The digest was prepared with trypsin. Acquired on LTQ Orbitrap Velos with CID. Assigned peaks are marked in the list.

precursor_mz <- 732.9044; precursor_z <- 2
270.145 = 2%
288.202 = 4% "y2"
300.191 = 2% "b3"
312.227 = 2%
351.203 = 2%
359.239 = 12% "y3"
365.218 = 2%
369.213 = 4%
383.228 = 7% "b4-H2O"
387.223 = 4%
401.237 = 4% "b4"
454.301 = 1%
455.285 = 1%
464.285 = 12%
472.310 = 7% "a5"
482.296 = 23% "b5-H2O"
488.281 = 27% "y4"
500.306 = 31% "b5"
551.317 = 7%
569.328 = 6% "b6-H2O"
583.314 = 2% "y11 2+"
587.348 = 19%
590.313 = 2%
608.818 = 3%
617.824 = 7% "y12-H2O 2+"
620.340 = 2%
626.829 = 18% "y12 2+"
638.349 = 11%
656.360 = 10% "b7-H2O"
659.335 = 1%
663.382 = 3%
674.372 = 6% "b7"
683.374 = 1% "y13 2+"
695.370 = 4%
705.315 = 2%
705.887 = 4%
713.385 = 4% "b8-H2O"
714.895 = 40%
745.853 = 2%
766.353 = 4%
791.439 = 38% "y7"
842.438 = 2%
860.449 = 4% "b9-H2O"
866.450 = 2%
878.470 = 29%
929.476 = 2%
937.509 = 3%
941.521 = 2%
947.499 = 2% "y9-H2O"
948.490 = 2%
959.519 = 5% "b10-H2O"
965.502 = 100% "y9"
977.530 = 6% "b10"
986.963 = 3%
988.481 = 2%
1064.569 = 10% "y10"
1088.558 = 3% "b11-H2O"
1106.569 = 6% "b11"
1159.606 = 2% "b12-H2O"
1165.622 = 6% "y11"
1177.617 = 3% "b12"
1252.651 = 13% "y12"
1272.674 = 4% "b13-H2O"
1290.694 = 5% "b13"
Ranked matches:
1) VLSTVSSGFVEALR	0.99
PTMs: none | Chemical formula: C65H109N17O21 | Monoisotopic mass: 1463.7984 Da | Mass error: -2.8 ppm | Intensity explained: 68% | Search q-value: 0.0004 | Precursor neutral mass: 1463.794 Da | Residues the ladder does not order: G8-V10